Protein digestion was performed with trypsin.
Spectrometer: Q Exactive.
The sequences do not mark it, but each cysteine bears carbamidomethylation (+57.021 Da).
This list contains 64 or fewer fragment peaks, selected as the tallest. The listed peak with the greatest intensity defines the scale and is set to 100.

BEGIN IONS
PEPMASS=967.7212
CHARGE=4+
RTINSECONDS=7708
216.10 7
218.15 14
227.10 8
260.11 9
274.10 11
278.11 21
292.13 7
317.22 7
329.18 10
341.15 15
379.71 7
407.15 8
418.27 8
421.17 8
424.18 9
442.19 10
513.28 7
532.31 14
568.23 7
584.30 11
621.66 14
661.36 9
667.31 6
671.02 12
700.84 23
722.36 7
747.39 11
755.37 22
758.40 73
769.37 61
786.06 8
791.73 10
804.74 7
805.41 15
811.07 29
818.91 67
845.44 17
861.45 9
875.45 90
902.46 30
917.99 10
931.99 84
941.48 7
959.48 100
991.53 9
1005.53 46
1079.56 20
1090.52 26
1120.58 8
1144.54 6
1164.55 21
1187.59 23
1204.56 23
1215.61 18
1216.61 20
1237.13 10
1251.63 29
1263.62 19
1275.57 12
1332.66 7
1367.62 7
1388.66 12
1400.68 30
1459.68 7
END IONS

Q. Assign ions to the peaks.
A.
* 218.15 = y2
* 317.22 = y3
* 418.27 = y4
* 532.31 = y5
* 758.40 = y7
* 379.71 = y7²⁺
* 845.44 = y8
* 902.46 = y9
* 959.48 = y10
* 1090.52 = y11
* 1204.56 = y12
* 1367.62 = y13
* 513.28 = b4
* 1164.55 = b9
* 1263.62 = b10
* 1400.68 = b11
* 700.84 = b11²⁺
* 769.37 = b12²⁺
* 818.91 = b13²⁺
* 875.45 = b14²⁺
* 931.99 = b15²⁺
* 621.66 = b15³⁺
* 1005.53 = b16²⁺
* 791.73 = b19³⁺
* 1215.61 = b20²⁺
* 1332.66 = b22²⁺
* 941.48 = y10-H2O
* 1120.58 = b18-H2O²⁺
* 216.10 = int(NT)
* 227.10 = int(PE)
* 274.10 = int(TDG)
* 278.11 = int(YN)
* 292.13 = int(GAY)
* 341.15 = int(PEN)
* 407.15 = int(DGAY)
* 421.17 = int(FTDG)
* 442.19 = int(PENT)

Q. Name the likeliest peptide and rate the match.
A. LRNEMLFMEVHHVLIFFTDGAYNMGGSPENTVAK (0.99)

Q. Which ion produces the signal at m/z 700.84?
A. Ion b11²⁺ is the peak at m/z 700.84: the first 11 residues (LRNEMLFMEVH), charge 2+.

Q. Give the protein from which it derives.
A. C3/C5 convertase (LOC106563698, A0A1S3L2E5), residues 365 to 398.

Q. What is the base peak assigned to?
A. The m/z 959.48 peak is y10, meaning the last 10 residues (GGSPENTVAK), charge 1+.

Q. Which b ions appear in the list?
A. b4, b9, b10, b11, b12, b13, b14, b15, b16, b19, b20 and b22.